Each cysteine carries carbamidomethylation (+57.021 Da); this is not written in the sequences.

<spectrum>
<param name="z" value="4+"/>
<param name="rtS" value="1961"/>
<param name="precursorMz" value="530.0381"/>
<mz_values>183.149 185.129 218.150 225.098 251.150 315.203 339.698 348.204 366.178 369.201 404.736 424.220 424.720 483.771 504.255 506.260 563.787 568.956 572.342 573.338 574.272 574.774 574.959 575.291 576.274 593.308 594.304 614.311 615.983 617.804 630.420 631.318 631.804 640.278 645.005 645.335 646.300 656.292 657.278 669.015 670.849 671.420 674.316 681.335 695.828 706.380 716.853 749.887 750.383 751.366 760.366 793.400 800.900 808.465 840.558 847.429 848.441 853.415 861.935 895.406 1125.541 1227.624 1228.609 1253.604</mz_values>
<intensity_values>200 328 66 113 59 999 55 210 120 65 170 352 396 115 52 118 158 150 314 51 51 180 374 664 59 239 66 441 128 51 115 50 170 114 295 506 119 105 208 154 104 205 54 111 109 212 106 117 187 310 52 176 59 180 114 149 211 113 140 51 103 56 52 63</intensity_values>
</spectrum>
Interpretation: LAPLHSSAITCSAHVASVPAK
Confidence: 99%
Close rivals: none
Mods: only the fixed ones
Chemical formula: C92H153N27O28S
Monoisotopic mass: 2116.1099 Da
Error: +6.3 ppm
Matched intensity: 55%
Backbone bonds with an ion: 13 of 20
Taxon: Homo sapiens
Residues the ladder does not order: L1-A2, P3-L4, S12-A13, H14-V15, A16-V18, A20-K21
Peak annotations:
  185.129 b2
  218.150 y2
  225.098 int HS
  251.150 int LH
  315.203 y3
  348.204 int PLH
  404.736 y8^2
  483.771 y10^2
  563.787 y11^2
  572.342 y6
  574.959 y17^3
  575.291 y17^3+i
  593.308 int PLHSSA
  614.311 y12^2
  645.005 y19^3
  645.335 y19^3+i
  670.849 y13^2
  706.380 b7
  749.887 y15^2
  793.400 y16^2
  808.465 y8
  853.415 y17-NH3^2
  861.935 y17^2
  1227.624 y12
Likely interfering peptide: NPQSTEPVLGGGEPPFHGHR (4+, m/z 529.01): y3 369.201, y4 506.260, y6 750.383, y7 847.429

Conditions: The sample is from Homo sapiens. The sample: run type: fraction series; material: cell lysate tryptic digest; method: 2D SCX-RP UHPLC-MS/MS, short gradients; fraction: SCX 500 mM salt step. The spectra were recorded with HCD fragmentation.